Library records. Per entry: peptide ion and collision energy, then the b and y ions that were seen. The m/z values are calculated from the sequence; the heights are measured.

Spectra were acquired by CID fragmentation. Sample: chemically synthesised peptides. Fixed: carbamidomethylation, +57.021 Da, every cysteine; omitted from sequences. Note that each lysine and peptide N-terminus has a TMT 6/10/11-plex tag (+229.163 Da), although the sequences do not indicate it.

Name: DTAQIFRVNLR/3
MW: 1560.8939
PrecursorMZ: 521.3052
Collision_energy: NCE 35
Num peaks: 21
175.119 25 y1
288.203 8 y2
329.211 3 y5^2
345.197 18 b1
402.246 15 y3
402.746 4 y6^2
446.245 19 b2
459.288 11 y7^2
501.314 47 y4
517.282 3 b3
531.301 8 b7^2
558.835 10 y9^2
580.835 10 b8^2
609.359 100 y10^2
637.856 58 b9^2
645.341 61 b4
657.415 7 y5
694.398 74 b10^2
758.425 25 b5
804.484 1 y6
905.493 3 b6

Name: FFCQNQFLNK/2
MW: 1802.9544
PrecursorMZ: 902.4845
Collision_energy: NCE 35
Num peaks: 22
376.276 100 y1
377.239 57 b1
490.319 55 y2
496.790 8 y6^2
524.307 25 b2
560.819 4 y7^2
603.403 55 y3
640.835 10 y8^2
684.338 35 b3
714.369 25 y9^2
750.471 49 y4
812.396 53 b4
878.530 78 y5
926.439 25 b5
992.573 45 y6
1054.498 35 b6
1120.631 22 y7
1201.566 39 b7
1280.662 39 y8
1314.650 47 b8
1427.730 69 y9
1428.693 73 b9

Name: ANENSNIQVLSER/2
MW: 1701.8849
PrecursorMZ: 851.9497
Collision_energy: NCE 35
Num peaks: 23
301.207 28 b1
304.162 4 y2
391.194 25 y3
415.250 32 b2
504.278 40 y4
544.293 77 b3
603.346 30 y5
658.336 41 b4
731.405 44 y6
745.368 26 b5
844.489 95 y7
859.411 61 b6
958.532 30 y8
972.495 74 b7
1045.564 47 y9
1100.553 85 b8
1159.607 95 y10
1199.622 100 b9
1288.649 32 y11
1312.706 57 b10
1399.738 15 b11
1402.692 77 y12
1528.781 76 b12

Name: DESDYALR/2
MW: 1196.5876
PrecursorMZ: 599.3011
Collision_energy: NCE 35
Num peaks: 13
175.119 4 y1
345.197 9 b1
359.240 2 y3
474.240 9 b2
522.303 99 y4
561.272 5 b3
637.330 3 y5
676.299 100 b4
724.362 8 y6
839.362 8 b5
853.405 9 y7
910.399 26 b6
1023.483 14 b7

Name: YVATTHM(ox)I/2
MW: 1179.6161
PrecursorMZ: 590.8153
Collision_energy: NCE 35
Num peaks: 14
279.137 8 y2
393.234 2 b1
416.196 7 y3
451.750 40 b6^2
492.302 4 b2
517.244 7 y4
525.268 100 b7^2
563.339 22 b3
618.292 2 y5
664.387 6 b4
689.329 1 y6
765.434 14 b5
788.397 2 y7
902.493 14 b6

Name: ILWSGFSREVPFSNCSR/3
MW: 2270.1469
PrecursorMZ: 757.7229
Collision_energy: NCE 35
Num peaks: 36
343.254 23 b1
385.666 1 y6^2
422.182 4 y3
434.193 7 y7^2
456.338 20 b2
483.727 3 y8^2
536.225 4 y4
548.248 6 y9^2
588.840 25 b8^2
623.257 24 y5
626.299 15 y10^2
642.418 20 b3
653.361 56 b9^2
669.815 23 y11^2
702.896 45 b10^2
729.450 49 b4
743.349 38 y12^2
751.422 14 b11^2
770.325 17 y6
771.860 4 y13^2
786.471 20 b5
815.376 31 y14^2
824.956 17 b12^2
867.378 90 y7
868.472 45 b13^2
908.415 46 y15^2
925.494 28 b14^2
933.540 18 b6
964.957 100 y16^2
966.446 48 y8
1005.509 11 b15^2
1020.572 7 b7
1049.025 58 b16^2
1095.489 14 y9
1176.673 3 b8
1404.784 3 b10

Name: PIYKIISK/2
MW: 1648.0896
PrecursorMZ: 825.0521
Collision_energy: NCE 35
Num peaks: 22
327.223 2 b1
345.242 3 y4^2
376.276 88 y1
440.307 50 b2
463.308 99 y2
480.818 29 b4^2
523.871 41 y5^2
537.360 28 b5^2
576.392 84 y3
593.902 46 b6^2
603.370 43 b3
605.402 33 y6^2
637.418 32 b7^2
661.944 7 y7^2
689.476 96 y4
960.628 87 b4
1046.734 60 y5
1073.712 84 b5
1186.796 100 b6
1209.797 85 y6
1273.828 49 b7
1322.881 23 y7

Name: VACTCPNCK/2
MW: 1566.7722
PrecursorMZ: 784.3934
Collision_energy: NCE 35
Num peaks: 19
329.239 22 b1
376.276 13 y1
400.276 26 b2
454.220 2 y5^2
536.306 12 y2
560.306 18 b3
584.759 5 y7^2
620.278 7 y8^2
650.349 6 y3
661.354 20 b4
747.402 100 y4
821.385 40 b5
907.433 25 y5
918.438 2 b6
1008.480 23 y6
1032.480 11 b7
1168.511 19 y7
1192.511 10 b8
1239.548 51 y8

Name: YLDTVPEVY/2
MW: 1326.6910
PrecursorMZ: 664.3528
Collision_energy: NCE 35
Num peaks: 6
281.150 1 y2
507.245 70 y4
821.461 100 b5
822.388 25 y7
1047.556 9 b7
1146.624 2 b8

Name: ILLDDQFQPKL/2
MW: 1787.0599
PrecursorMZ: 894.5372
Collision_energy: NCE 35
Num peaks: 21
343.254 19 b1
456.338 25 b2
489.360 6 y2
569.422 19 b3
586.413 100 y3
666.872 2 y9^2
684.449 67 b4
714.471 15 y4
723.414 2 y10^2
799.476 73 b5
828.990 80 b10^2
861.540 16 y5
927.535 19 b6
989.598 48 y6
1074.603 21 b7
1104.625 51 y7
1202.662 67 b8
1219.652 29 y8
1299.715 1 b9
1332.736 18 y9
1445.820 23 y10